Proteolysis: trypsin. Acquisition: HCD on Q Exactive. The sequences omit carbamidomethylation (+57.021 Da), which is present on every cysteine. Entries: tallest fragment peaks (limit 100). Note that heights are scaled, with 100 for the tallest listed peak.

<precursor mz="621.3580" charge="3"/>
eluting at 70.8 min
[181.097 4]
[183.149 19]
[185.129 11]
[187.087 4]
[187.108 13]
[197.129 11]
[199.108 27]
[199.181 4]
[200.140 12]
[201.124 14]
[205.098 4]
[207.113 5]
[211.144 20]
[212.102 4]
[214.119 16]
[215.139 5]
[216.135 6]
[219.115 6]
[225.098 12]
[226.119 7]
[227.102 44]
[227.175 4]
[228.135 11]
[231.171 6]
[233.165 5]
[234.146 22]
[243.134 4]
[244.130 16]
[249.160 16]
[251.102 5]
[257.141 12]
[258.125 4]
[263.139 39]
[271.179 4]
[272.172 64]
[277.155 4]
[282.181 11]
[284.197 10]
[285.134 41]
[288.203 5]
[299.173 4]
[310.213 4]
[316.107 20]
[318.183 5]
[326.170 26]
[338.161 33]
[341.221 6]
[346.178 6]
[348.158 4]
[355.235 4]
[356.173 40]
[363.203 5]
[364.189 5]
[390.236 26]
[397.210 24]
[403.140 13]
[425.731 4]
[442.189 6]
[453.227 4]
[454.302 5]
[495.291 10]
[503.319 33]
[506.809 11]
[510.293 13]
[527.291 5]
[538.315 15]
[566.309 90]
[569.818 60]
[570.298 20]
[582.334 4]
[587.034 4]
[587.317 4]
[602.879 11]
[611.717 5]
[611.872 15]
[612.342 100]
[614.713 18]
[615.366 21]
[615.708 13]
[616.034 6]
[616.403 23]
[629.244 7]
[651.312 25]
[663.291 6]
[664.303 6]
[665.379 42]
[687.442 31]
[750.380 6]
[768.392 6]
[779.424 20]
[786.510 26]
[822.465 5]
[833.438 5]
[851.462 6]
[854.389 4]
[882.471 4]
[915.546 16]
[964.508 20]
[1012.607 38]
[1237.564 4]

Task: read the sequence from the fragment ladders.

Neutral mass 1861.052 Da (precursor m/z 621.3580, 3+).

From a start of water plus a proton (19.018), the y ions read from the C-terminal end:
y2 234.146: +215.128 = maybe K + S; order not shown
y? 390.236: +156.090 = maybe R, or G + V; order not shown
y? 503.319: +113.083 = L/I
y? 616.403: +113.084 = L/I
y? 687.442: +71.039 = A
y? 786.510: +99.068 = V
y? 915.546: +129.036 = E
y? 1012.607: +97.061 = P
From the end of the y ladder to the whole peptide (MH+): 849.45 = an unresolved gap

b ions read from the N-terminal end; the starting point is a proton (1.007):
b2 285.134: +284.127 = maybe F + H; order not shown
b3 356.173: +71.039 = A
b4 453.227: +97.054 = P
b5 566.309: +113.082 = L/I
b6 665.379: +99.070 = V
b7 779.424: +114.045 = N

Between the cleavages of b 779.424 and y 1012.607, by the precursor mass: 71.04 = A

These singly charged ions give only part of the sequence: {284.127}APLVNAPEVALL{156.090}{215.128}. I and L are not distinguished.

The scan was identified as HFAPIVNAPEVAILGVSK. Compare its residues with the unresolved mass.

284.127 Da is HF, whose residues add up to 284.127.
156.090 Da is GV, whose residues add up to 156.090.
215.128 Da is SK, whose residues add up to 215.127.
Peptide mass: 1861.046 Da (calculated).

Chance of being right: 99%
Labelled peaks:
- y4-NH3²⁺, 187.108
- y2-H2O, 216.135
- int. GVS-H2O, 226.119
- y2, 234.146
- int. GVS, 244.130
- a2, 257.141
- int. API, 282.181
- int. VAI, 284.197
- b2, 285.134
- int. PIV, 310.213
- int. PEV, 326.170
- b3-H2O, 338.161
- int. AILG, 355.235
- b3, 356.173
- y4, 390.236
- int. APEV, 397.210
- b8²⁺, 425.731
- b4, 453.227
- int. PIVNA, 495.291
- y5, 503.319
- y10²⁺, 506.809
- int. PEVAI, 510.293
- a5, 538.315
- b5, 566.309
- y6, 616.403
- b6, 665.379
- y7, 687.442
- b7, 779.424
- y8, 786.510
- b8-NH3, 833.438
- y9, 915.546
- y10, 1012.607